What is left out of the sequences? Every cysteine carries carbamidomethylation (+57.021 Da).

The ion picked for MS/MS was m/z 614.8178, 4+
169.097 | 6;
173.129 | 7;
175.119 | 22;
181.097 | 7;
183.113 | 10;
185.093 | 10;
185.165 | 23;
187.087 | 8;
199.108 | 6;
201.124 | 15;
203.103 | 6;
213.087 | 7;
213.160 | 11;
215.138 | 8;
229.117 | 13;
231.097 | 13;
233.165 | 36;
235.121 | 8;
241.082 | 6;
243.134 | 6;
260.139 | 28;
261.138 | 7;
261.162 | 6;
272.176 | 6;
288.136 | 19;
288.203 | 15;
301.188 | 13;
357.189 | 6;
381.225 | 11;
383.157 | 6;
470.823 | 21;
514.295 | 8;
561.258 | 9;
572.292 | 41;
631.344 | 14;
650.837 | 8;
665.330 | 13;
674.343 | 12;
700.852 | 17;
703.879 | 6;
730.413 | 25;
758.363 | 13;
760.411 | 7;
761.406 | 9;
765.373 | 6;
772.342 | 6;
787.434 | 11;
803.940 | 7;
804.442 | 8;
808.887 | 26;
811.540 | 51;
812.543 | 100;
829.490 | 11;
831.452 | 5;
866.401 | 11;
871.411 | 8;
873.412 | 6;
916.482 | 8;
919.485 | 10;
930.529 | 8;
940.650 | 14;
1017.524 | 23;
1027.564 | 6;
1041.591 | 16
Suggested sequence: FLEETTESLVEHPIHAELPHK - probable
Formula: C111H170N28O35 | Share of listed intensity explained: 12% | Bonds covered: 7 of 20 | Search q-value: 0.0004 | From protein: MKIAA3013 protein (Scaf11, Q6ZPE9) | Position in protein: 736-756 | Precursor neutral mass: 2455.242 Da
Peak labels: 233.165 [a2], 261.162 [b2], 381.225 [y3], 703.879 [y12++], 760.411 [y13++], 803.940 [y14++], 804.442 [y14++ isotope], 831.452 [y7], 1041.591 [y9]

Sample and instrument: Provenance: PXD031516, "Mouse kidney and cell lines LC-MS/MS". Sample origin: Mus musculus. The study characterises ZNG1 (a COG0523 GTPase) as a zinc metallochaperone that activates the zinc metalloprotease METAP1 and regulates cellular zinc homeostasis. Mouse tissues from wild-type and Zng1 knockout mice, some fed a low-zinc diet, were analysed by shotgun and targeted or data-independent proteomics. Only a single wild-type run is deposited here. Experimental condition: genotype: wild type. Digested with trypsin. The data were collected using HCD fragmentation.